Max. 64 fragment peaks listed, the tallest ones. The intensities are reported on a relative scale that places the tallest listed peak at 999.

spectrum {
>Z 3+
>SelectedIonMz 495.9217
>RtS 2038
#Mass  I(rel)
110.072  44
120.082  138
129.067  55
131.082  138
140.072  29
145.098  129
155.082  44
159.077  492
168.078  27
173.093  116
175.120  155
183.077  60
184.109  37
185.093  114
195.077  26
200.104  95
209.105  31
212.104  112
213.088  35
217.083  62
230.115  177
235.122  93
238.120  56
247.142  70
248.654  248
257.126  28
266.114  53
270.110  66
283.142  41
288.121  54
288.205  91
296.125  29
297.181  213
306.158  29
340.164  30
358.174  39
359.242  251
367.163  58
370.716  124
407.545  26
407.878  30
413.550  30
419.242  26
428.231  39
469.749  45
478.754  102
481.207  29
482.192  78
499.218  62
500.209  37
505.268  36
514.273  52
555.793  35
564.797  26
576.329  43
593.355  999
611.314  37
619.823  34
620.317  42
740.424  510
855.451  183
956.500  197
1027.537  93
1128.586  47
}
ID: TGAQTATDFPHAIR
Probability: 0.99
Mods: none
Theoretical neutral mass: 1484.7372 Da
Precursor mass error: +4.1 ppm
Explained intensity: 85%
Protein match: Aminopeptidase O (AOPEP, Q8N6M6)
Position in protein: 232-245
Order taken from the database: T1-G2
Ions assigned:
ion	m/z
immonium H	110.07
immonium F	120.08
int(GA)	129.07
a2	131.08
int(TA-CO)	145.10
int(TA-H2O)	155.08
b2	159.08
int(TA)	173.09
y1	175.12
int(AQ)	200.10
int(HA)	209.11
b3-H2O	212.10
int(TD)	217.08
b3	230.12
int(PH)	235.12
y4++	248.65
int(GAQ)	257.13
int(ATD-H2O)	270.11
int(ATD)	288.12
y2	288.21
y5++	297.18
int(PHA)	306.16
b4-H2O	340.16
b4	358.17
y3	359.24
y6++	370.72
int(PHAI)	419.24
y7++	428.23
y8-H2O++	469.75
y8++	478.75
y9-H2O++	505.27
y9++	514.27
y10-H2O++	555.79
y10++	564.80
y5-NH3	576.33
y5	593.36
y11-H2O++	619.82
y11-NH3++	620.32
y6	740.42
y7	855.45
y8	956.50
y9	1027.54
y10	1128.59

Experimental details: This sample is of Homo sapiens origin. Digestion enzyme: trypsin. MS/MS fragmentation: HCD.